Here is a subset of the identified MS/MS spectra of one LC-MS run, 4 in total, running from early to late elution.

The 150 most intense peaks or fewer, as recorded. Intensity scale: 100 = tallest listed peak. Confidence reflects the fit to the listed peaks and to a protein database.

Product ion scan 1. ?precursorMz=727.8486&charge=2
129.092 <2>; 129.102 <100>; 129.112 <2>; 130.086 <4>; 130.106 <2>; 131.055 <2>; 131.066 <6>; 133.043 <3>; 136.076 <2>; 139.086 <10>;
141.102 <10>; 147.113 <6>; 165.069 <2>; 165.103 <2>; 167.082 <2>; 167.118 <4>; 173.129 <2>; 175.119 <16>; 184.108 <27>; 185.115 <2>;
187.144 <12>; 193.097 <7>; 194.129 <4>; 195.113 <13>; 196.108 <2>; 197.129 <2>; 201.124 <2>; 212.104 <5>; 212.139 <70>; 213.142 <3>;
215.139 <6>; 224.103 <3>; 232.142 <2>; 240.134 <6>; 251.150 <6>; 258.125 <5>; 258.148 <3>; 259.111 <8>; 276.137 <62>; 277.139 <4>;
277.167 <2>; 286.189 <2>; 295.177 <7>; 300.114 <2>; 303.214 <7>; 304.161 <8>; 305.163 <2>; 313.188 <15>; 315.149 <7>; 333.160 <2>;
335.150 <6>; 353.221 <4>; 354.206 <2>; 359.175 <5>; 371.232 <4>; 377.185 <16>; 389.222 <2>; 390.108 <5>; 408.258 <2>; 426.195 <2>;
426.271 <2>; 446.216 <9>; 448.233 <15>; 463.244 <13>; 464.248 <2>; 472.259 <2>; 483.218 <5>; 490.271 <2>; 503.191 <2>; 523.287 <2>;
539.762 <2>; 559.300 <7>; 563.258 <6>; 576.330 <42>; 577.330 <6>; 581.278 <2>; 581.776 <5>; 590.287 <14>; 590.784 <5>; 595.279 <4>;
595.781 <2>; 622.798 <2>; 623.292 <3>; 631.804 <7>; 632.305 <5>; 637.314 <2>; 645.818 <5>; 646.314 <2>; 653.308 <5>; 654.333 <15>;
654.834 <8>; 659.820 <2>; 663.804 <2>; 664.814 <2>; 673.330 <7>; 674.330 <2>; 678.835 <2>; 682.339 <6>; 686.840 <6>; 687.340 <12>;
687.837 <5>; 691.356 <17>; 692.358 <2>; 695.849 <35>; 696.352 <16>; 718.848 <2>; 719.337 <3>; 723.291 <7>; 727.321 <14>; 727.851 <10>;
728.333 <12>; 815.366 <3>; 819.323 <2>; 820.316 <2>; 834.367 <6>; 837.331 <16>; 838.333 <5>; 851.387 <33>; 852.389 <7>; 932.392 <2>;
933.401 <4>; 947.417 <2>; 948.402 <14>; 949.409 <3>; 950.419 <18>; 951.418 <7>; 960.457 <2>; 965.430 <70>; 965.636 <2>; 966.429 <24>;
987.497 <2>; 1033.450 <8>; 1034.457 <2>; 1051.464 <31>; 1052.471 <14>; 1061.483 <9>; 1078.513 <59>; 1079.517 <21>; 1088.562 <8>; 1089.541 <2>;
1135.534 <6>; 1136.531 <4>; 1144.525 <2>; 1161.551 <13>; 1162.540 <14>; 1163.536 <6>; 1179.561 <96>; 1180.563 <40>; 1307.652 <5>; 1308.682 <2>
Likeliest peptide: M(ox)KTLNC(cam)DIC(cam)RK
Match confidence: high, 99%
Mods: oxidation on M1, carbamidomethylation on C6 and carbamidomethylation on C9
Precursor mass error: -0.9 ppm
Matched intensity: 68%
Fragment ions:
y1-H2O: 129.102
y9: 1179.561
b2-CH4SO: 212.139
y7: 965.430
b2: 276.137
y8: 1078.513
y4: 576.330
y9 M+1: 1180.563
precursor-CH4SO++: 695.849
y6: 851.387
y7 M+1: 966.429
y8 M+1: 1079.517
y5: 691.356
precursor-CH4SO++ M+1: 696.352
b3: 377.185
b3-CH4SO: 313.188
y10++: 654.333
y9-NH3: 1162.540
y9++: 590.287
y7-NH3: 948.402
y9-H2O: 1161.551
y3: 463.244
int. TL-CO: 187.144
precursor++: 727.851
y3-NH3: 446.216
y8-NH3: 1061.483
y10++ M+1: 654.834
b2-NH3: 259.111
y6 M+1: 852.389
y2: 303.214
y4-NH3: 559.300
y4 M+1: 577.330
y9-NH3 M+1: 1163.536
y6-NH3: 834.367
int. TL: 215.139
y1: 147.113
b3-H2O: 359.175
y10-NH3++: 645.818
y10: 1307.652
int. NC(cam)D: 390.108
y9++ M+1: 590.784
y9-NH3++: 581.776
b2-H2O: 258.125
y7++: 483.218
y1-NH3: 130.086
b2 M+1: 277.139
b7-CH4SO: 815.366
b2-CH4SO M+1: 213.142
C(cam) immonium: 133.043
y7-NH3 M+1: 949.409
precursor-NH3++: 719.337
y5 M+1: 692.358
b4-CH4SO: 426.271
y8++: 539.762
b4-H2O: 472.259
y9-H2O++: 581.278
y1-H2O M+1: 130.106
precursor-H2O++: 718.848
y10-NH3++ M+1: 646.314
R immonium: 129.112
int. LNC(cam)D: 503.191
y7-H2O: 947.417
y6++: 426.195
b4: 490.271
int. TL-H2O: 197.129
y2-NH3: 286.189
y3 M+1: 464.248

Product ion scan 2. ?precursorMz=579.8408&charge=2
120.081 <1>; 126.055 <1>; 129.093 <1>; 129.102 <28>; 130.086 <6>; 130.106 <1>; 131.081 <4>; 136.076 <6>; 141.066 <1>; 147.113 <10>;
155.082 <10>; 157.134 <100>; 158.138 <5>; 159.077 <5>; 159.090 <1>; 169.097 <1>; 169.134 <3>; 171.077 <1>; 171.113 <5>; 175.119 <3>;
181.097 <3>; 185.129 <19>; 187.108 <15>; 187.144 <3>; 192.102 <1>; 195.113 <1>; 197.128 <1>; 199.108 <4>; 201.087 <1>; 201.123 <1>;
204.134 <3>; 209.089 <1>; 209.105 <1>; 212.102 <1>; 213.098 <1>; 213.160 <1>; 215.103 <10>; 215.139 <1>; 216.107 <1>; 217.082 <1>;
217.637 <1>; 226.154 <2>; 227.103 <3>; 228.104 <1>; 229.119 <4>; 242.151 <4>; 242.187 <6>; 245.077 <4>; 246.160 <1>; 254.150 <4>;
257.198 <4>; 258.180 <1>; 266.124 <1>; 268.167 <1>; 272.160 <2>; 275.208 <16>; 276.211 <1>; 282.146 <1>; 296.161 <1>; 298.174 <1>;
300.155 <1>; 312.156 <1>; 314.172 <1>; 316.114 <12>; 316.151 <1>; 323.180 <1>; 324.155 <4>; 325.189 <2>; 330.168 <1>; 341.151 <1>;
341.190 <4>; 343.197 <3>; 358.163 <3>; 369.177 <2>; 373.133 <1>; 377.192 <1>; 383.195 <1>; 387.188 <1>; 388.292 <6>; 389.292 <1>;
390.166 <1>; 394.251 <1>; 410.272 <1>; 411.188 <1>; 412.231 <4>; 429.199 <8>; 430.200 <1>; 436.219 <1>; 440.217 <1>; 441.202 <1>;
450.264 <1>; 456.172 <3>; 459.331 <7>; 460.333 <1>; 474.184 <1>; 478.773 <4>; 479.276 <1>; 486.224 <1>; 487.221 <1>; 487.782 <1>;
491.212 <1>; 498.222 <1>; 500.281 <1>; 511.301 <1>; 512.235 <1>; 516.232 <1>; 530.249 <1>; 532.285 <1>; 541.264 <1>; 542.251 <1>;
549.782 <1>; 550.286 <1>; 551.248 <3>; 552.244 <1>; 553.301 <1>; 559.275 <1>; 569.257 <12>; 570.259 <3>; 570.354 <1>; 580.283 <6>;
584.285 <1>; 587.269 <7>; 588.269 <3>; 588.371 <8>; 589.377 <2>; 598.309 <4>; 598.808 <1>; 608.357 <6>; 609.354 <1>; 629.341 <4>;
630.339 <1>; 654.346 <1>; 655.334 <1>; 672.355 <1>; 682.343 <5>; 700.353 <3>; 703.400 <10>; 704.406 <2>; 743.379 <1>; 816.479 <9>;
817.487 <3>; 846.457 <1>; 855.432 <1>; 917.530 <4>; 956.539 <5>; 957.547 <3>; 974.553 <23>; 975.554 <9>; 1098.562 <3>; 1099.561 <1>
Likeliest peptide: AIGTLDEAIKK
Match confidence: high, 99%
Mods: none
Precursor mass error: +1.3 ppm
Matched intensity: 67%
Fragment ions:
a2: 157.134
y1-H2O: 129.102
y9: 974.553
b2: 185.129
y2: 275.208
int. DEA: 316.114
y6: 703.400
y1: 147.113
y7: 816.479
y9 M+1: 975.554
y5: 588.371
int. LDEA: 429.199
y4: 459.331
y1-NH3: 130.086
int. IK: 242.187
y3: 388.292
int. GT: 159.077
y9-H2O: 956.539
int. IG: 171.113
a2 M+1: 158.138
b7-H2O: 682.343
int. IGT-H2O: 254.150
y2-H2O: 257.198
y9-H2O++: 478.773
b3: 242.151
int. DE: 245.077
int. LD: 229.119
y8: 917.530
int. GT-CO: 131.081
b4: 343.197
y7 M+1: 817.487
y9-H2O M+1: 957.547
int. TL-CO: 187.144
b7: 700.353
int. LDE: 358.163
b4-H2O: 325.189
y6 M+1: 704.406
int. IGT: 272.160
y5 M+1: 589.377
int. TLD: 330.168
a7: 672.355
int. GTLD: 387.188
y2 M+1: 276.211
y8-H2O++: 450.264
int. TL-H2O: 197.128
y1-H2O M+1: 130.106
int. LDEA M+1: 430.200
y9-H2O++ M+1: 479.276
int. TL: 215.139
int. EAI-H2O: 296.161
y9++: 487.782
y3 M+1: 389.292
y4 M+1: 460.333
int. GT-H2O: 141.066
y2-NH3: 258.180
int. LD-CO: 201.123
int. EAI: 314.172
b6-H2O: 553.301
int. EA: 201.087
int. DE-CO: 217.082
int. TLD-H2O: 312.156

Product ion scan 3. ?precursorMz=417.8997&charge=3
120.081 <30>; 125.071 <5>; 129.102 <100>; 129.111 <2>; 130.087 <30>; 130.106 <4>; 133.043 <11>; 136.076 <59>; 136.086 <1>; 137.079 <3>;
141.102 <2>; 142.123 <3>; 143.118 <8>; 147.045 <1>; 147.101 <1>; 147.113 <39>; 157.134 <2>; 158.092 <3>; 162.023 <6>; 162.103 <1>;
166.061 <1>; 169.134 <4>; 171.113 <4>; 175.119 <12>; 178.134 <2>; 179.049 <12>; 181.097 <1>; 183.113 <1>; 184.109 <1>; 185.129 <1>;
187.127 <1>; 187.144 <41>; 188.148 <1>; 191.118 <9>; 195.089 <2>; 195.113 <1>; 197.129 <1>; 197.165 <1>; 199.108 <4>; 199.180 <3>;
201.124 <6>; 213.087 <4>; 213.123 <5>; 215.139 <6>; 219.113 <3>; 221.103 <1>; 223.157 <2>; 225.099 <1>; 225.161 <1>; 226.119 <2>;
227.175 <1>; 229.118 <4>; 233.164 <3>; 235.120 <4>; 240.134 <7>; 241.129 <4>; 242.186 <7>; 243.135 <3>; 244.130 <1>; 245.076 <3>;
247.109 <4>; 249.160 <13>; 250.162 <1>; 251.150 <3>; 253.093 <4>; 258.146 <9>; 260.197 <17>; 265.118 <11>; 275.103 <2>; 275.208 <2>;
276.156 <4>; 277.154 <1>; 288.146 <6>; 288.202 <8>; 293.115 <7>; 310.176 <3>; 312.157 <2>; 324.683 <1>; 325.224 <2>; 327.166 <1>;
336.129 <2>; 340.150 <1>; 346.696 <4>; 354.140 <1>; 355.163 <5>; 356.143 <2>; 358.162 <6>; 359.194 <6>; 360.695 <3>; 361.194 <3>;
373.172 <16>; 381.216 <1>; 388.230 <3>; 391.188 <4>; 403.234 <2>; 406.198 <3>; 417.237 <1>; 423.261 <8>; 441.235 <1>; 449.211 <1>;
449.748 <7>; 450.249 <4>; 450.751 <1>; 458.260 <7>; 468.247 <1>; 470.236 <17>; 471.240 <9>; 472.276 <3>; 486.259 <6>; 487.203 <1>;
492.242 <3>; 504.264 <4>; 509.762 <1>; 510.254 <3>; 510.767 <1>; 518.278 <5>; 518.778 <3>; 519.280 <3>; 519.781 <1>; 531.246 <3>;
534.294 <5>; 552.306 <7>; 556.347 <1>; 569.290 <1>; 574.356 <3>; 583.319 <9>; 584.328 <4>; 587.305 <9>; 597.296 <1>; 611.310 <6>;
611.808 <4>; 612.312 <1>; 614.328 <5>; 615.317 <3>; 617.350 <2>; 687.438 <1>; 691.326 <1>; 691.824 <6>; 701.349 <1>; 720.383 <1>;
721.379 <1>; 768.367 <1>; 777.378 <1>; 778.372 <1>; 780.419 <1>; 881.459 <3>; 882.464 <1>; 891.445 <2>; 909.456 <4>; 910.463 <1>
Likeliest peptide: TIKEDIEYLK
Match confidence: high, 99%
Mods: none
Precursor mass error: +1.2 ppm
Matched intensity: 47%
Fragment ions:
y1-H2O: 129.102
Y immonium: 136.076
a2: 187.144
y1: 147.113
y1-NH3: 130.087
y2: 260.197
int. KED: 373.172
b5: 587.305
y3: 423.261
y2-H2O: 242.186
y4: 552.306
b2: 215.139
int. IKED: 486.259
int. EDI: 358.162
y4-H2O: 534.294
int. KED-H2O: 355.163
y7: 909.456
y1-H2O M+1: 130.106
b4: 472.276
int. IEY: 406.198
int. IEYL: 519.280
Y immonium M+1: 137.079
y7-H2O: 891.445
b3-H2O: 325.224
b2-H2O: 197.129
y7 M+1: 910.463
y6: 780.419
a2 M+1: 188.148
y8-NH3++: 510.767
y5-NH3++: 324.683
b5-H2O: 569.290
int. EDIE: 487.203
int. EDI-H2O: 340.150

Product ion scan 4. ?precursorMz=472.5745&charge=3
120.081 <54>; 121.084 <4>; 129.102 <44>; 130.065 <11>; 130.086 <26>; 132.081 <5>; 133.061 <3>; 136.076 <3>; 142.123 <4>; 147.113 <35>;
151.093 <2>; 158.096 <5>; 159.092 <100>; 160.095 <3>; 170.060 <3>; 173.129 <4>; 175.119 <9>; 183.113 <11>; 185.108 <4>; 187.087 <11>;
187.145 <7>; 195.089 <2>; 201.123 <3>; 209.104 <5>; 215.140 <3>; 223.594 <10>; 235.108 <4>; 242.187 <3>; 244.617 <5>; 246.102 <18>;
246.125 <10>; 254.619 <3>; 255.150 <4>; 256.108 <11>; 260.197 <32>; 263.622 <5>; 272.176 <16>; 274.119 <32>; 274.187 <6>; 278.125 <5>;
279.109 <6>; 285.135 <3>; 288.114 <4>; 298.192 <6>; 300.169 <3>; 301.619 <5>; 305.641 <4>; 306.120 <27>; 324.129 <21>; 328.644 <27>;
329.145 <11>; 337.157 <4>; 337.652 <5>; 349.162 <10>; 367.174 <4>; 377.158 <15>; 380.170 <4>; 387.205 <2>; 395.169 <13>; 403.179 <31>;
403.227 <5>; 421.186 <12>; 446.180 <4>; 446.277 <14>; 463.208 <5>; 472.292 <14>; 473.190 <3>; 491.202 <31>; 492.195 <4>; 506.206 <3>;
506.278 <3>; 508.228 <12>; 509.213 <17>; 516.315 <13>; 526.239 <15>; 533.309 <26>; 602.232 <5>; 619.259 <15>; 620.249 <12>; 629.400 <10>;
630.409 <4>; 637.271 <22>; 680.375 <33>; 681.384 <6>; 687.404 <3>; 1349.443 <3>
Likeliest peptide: EGHANQVFSWLK
Match confidence: high, 99%
Mods: none
Precursor mass error: +1.6 ppm
Matched intensity: 69%
Fragment ions:
W immonium: 159.092
F immonium: 120.081
y1-H2O: 129.102
y1: 147.113
y5: 680.375
y2: 260.197
int. SW: 274.119
b5-H2O: 491.202
int. FSW-H2O: 403.179
b3-H2O: 306.120
y1-NH3: 130.086
y4: 533.309
b6: 637.271
b3: 324.129
b5-H2O++: 246.102
b5: 509.213
int. WL-CO: 272.176
b4-H2O: 377.158
b6-H2O: 619.259
y3: 446.277
b4: 395.169
int. FSW: 421.186
b6-NH3: 620.249
int. SW-H2O: 256.108
int. SW-CO: 246.125
y5 M+1: 681.384
int. HA: 209.104
int. GHAN: 380.170
int. FS: 235.108
F immonium M+1: 121.084
a4: 367.174
y2-H2O: 242.187
int. WL: 300.169
W immonium M+1: 160.095
int. GH: 195.089
int. SWL: 387.205

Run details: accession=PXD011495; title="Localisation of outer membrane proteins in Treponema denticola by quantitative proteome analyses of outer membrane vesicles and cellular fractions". The sample was obtained from Treponema denticola ATCC 35405. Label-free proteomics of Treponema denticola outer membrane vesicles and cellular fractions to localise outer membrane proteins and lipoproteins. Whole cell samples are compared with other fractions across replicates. Sample conditions: strain: ATCC 35405. The peptides come from proteins digested with trypsin. The fragmentation method was HCD, and the measurements were made on Q Exactive.